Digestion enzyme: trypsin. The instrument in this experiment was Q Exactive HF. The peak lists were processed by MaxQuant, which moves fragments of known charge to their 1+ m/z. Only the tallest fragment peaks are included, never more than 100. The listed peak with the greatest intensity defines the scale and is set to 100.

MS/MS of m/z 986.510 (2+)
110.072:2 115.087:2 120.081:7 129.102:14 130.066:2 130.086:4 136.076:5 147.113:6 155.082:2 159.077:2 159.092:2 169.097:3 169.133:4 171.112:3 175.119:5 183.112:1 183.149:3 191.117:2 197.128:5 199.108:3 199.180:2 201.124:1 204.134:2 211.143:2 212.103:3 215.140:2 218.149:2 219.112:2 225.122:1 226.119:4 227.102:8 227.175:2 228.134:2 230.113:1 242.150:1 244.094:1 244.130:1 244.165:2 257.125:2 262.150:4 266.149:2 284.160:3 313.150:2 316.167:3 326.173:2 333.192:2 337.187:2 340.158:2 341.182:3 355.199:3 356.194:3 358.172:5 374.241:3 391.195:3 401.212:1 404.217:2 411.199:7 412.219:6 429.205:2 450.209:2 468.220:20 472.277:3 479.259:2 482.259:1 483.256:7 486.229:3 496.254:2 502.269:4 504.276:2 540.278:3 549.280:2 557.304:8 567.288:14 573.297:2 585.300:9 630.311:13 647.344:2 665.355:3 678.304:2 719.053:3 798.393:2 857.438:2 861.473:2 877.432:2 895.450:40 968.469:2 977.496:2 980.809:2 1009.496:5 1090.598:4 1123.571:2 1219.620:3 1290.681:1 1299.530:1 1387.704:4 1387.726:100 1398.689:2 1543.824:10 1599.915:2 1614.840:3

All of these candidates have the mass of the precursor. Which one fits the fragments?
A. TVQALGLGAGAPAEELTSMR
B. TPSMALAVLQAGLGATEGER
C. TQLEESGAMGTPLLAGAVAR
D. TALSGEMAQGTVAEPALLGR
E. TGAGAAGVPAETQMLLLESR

E

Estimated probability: 99%
Peak annotations:
- y1, 175.12
- y2, 262.15
- y3, 391.20
- y4, 504.28
- y7, 861.47
- y9, 1090.60
- y10, 1219.62
- y11, 1290.68
- y12, 1387.73
- y14, 1543.82
- y15, 1614.84
- b2, 159.08
- b3, 230.11
- b5, 358.17
- b6, 429.21
- b7, 486.23
- b8, 585.30
- b3-H2O, 212.10
- b5-H2O, 340.16
- b6-H2O, 411.20
- b7-H2O, 468.22
- b8-H2O, 567.29
- a6, 401.21
- a8, 557.30
- p-H2O^2+, 977.50
- internal PA, 169.10
- internal VP-CO, 169.13
- internal VP, 197.13
- internal LL-CO, 199.18
- internal LL, 227.18
- internal AGV, 228.13
- internal GAGA, 257.13